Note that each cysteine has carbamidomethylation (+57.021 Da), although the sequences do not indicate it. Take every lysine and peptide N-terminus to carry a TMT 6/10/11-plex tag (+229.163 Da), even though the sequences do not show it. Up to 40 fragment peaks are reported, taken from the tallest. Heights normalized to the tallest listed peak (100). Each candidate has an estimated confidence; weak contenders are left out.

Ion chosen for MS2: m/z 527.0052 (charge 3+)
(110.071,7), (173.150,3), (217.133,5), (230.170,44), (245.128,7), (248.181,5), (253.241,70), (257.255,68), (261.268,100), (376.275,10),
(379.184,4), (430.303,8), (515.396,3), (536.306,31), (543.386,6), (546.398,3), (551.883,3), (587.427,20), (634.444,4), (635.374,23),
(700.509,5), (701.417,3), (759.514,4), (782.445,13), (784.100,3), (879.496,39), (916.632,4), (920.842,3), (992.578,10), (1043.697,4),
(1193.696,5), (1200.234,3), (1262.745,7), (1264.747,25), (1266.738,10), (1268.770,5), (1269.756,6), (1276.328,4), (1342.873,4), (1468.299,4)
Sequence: KLPFVCK, probability 0.99
Modifications: only the fixed ones | Calculated mass: 1577.9936 Da | Mass error: +0.1 ppm | Bond coverage: 6 of 6 | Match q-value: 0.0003 | Residues the ladder does not order: none
Fragment matches:
376.275 y1 +K
536.306 y2 +C
635.374 y3 +V
782.445 y4 +F
879.496 y5 +P
992.578 y6 +L
587.427 b1 +K
700.509 b2 +L
1043.697 b5 +PFV
230.170 whole tag

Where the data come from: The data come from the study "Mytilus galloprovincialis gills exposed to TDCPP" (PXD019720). The sample under study is from Mytilus galloprovincialis. The enzyme used for digestion was trypsin. Run on LTQ Orbitrap Elite.